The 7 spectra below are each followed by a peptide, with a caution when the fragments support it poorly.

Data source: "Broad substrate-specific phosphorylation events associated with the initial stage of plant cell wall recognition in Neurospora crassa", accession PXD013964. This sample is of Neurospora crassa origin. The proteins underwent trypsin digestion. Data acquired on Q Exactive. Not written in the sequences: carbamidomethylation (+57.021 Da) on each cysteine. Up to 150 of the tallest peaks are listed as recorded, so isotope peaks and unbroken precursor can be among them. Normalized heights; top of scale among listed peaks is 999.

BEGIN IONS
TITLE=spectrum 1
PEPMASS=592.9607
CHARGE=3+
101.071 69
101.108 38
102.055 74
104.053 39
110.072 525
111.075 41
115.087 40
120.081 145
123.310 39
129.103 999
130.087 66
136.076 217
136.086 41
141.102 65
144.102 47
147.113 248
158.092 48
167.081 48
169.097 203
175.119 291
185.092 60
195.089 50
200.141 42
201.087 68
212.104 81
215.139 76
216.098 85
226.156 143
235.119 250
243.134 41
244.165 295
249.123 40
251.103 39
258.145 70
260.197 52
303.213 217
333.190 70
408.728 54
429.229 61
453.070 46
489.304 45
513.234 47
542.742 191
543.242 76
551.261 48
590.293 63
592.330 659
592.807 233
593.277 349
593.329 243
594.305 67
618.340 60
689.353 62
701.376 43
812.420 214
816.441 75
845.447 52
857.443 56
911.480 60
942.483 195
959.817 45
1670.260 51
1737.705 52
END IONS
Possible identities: {"TNPHTPPESPTETQIK": "90%"}
Chemical formula: C76H121N21O28; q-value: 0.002
Fragment matches:
* 129.103 = y1-18
* 110.072 = imm(H)
* 147.113 = y1
* 216.098 = b2
* 816.441 = y7
* 102.055 = imm(E)
* 101.071 = imm(Q)
* 130.087 = y1-17
* 618.340 = y5
* 408.728 = y7^2+
* 260.197 = y2
* 551.261 = b5
* 489.304 = y4
* 701.376 = y6-18
* 111.075 = imm(H) isotope
* 101.108 = imm(K)

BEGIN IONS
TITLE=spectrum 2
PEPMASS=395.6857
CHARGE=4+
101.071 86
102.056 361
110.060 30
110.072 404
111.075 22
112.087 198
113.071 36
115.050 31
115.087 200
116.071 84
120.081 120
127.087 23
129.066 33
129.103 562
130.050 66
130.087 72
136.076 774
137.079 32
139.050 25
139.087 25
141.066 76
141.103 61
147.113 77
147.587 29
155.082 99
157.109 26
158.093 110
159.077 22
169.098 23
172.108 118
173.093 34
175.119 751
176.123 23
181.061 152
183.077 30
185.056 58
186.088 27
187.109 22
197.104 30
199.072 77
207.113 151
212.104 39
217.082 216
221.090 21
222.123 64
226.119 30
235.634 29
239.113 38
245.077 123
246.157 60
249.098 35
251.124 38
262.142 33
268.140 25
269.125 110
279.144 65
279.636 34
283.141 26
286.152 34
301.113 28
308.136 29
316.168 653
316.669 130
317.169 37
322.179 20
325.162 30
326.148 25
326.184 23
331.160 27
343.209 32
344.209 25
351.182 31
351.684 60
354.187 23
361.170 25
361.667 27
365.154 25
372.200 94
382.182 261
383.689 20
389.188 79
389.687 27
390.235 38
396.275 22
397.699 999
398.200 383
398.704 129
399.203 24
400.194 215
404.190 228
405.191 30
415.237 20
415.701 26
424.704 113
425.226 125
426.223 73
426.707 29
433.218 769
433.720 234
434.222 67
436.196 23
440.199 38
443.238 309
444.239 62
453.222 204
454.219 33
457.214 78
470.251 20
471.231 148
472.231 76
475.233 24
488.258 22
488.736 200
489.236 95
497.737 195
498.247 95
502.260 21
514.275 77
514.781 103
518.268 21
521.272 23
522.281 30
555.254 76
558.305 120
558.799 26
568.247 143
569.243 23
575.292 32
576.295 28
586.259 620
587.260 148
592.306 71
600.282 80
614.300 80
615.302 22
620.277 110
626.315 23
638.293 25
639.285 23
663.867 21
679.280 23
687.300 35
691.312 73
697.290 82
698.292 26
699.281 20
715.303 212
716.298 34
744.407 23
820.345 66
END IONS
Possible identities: none found

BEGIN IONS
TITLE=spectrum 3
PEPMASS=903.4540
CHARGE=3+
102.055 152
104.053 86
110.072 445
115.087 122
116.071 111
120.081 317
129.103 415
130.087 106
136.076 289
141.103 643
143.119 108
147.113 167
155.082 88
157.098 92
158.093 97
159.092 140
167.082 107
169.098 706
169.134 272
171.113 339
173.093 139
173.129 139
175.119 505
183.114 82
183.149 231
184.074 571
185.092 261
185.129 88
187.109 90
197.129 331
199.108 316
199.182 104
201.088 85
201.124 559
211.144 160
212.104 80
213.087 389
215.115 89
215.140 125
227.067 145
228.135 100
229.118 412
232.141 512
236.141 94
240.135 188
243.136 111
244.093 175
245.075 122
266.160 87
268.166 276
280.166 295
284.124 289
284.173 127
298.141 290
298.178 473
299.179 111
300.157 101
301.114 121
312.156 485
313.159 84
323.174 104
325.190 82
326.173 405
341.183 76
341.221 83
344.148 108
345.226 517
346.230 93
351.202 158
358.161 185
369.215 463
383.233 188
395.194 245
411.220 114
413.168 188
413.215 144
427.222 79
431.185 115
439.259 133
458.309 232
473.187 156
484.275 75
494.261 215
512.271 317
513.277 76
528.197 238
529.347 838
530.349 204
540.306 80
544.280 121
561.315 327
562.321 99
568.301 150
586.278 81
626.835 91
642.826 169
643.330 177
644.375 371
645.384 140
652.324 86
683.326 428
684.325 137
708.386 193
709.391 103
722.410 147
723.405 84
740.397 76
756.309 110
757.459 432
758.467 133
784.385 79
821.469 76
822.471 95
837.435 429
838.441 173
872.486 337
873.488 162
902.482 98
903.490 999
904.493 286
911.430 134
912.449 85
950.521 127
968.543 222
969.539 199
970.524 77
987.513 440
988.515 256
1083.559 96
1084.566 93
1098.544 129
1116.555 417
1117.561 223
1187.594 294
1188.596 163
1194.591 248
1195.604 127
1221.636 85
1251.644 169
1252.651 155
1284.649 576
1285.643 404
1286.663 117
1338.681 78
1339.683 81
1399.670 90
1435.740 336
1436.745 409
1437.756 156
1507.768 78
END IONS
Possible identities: not identified

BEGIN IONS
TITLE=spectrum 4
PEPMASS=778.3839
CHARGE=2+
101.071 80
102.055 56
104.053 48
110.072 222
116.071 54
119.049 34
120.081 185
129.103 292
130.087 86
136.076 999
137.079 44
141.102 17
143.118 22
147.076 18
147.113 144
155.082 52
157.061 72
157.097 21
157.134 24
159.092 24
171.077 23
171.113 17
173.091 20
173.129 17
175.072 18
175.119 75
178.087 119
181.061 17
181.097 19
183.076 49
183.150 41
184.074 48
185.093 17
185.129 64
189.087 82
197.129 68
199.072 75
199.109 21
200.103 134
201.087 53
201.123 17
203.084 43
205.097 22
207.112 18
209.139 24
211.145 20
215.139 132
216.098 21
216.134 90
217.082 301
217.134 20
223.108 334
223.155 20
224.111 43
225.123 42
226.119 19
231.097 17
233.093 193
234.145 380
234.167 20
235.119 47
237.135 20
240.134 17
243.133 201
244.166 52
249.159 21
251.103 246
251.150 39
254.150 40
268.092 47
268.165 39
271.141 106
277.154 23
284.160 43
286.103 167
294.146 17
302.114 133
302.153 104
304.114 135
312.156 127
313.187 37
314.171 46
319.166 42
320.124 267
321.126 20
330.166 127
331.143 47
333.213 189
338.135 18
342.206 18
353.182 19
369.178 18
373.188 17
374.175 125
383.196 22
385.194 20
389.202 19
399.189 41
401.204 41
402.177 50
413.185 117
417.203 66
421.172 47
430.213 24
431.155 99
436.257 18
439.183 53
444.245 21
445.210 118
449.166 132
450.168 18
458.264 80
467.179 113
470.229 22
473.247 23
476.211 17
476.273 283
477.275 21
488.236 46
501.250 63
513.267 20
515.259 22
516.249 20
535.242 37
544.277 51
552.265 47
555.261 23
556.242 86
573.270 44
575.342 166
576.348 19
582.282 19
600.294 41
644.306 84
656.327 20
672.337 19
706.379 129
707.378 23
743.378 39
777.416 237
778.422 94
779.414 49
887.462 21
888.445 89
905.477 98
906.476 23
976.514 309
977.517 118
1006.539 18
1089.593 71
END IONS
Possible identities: no reliable match

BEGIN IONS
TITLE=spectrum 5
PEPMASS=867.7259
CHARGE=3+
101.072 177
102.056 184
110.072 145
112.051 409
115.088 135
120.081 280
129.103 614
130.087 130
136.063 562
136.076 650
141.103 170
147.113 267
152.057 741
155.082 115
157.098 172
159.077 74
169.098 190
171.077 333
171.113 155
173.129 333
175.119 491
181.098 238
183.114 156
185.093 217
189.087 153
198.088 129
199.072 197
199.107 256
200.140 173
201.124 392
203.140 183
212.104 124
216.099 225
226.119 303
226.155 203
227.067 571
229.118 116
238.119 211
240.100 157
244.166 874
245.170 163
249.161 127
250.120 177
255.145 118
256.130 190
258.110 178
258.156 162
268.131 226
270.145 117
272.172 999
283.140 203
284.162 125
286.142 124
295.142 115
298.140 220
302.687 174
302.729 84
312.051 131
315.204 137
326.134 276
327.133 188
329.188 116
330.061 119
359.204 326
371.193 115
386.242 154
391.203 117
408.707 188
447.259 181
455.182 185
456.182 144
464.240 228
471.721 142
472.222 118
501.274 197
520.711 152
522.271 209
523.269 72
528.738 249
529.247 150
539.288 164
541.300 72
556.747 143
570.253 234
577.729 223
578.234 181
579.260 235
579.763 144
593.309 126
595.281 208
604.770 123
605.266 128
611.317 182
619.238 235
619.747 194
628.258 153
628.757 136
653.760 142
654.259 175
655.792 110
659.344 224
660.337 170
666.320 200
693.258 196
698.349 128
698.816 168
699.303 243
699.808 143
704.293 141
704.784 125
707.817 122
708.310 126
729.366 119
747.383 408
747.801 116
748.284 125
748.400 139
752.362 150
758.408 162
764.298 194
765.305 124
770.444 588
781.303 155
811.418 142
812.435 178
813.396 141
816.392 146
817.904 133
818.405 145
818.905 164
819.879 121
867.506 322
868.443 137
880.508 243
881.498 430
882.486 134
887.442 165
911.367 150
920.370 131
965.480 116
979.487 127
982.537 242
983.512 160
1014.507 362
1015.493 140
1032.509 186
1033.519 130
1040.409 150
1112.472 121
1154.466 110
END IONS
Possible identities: none found

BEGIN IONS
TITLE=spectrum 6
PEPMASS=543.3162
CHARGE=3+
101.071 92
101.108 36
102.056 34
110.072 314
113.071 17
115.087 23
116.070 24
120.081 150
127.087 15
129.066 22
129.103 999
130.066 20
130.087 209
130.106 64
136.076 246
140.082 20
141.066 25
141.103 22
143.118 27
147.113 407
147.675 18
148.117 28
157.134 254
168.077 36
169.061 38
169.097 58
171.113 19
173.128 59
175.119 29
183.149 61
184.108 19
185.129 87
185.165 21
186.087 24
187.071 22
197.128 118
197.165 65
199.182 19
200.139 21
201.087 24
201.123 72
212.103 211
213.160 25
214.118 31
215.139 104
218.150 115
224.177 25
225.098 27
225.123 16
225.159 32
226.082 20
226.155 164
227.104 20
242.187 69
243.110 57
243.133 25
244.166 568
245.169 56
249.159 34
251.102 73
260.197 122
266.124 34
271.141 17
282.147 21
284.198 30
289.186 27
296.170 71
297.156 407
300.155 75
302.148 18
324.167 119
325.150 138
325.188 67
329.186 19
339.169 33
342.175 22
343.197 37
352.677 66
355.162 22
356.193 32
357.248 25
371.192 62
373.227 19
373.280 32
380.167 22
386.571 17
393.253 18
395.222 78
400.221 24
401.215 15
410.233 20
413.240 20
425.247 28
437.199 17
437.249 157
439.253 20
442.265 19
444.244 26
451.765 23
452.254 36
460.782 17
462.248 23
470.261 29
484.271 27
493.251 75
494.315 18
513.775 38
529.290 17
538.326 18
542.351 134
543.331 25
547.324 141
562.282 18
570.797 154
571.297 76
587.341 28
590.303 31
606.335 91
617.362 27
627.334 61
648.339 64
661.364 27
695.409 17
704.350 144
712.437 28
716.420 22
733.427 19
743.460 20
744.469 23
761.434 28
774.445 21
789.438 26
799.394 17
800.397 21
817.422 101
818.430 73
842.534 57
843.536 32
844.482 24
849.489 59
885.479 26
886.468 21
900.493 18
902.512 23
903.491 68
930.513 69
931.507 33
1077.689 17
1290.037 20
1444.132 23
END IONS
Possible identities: no peptide assigned

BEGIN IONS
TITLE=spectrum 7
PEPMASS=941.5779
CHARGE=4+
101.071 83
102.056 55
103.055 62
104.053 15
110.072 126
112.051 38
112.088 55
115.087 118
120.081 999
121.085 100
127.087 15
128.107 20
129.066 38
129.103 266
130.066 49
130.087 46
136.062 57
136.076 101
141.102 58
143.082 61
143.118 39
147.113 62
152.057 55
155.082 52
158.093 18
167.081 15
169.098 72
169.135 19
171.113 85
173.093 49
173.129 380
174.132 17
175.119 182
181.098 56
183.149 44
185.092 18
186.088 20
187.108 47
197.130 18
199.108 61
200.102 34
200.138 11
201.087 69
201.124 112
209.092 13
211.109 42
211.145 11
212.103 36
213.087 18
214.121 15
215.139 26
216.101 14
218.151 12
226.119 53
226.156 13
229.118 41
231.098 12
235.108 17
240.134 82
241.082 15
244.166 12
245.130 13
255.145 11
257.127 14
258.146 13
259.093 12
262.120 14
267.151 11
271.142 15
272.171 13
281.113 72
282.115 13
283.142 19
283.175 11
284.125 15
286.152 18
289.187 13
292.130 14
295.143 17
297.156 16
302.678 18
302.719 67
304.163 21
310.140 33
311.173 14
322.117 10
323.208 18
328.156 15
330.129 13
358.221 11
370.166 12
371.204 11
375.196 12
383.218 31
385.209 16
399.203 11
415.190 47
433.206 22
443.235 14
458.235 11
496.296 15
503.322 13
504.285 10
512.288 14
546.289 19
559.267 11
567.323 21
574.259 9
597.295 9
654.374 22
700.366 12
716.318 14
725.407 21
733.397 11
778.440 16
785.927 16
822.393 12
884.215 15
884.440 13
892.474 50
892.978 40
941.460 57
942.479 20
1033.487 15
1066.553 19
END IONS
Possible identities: unassigned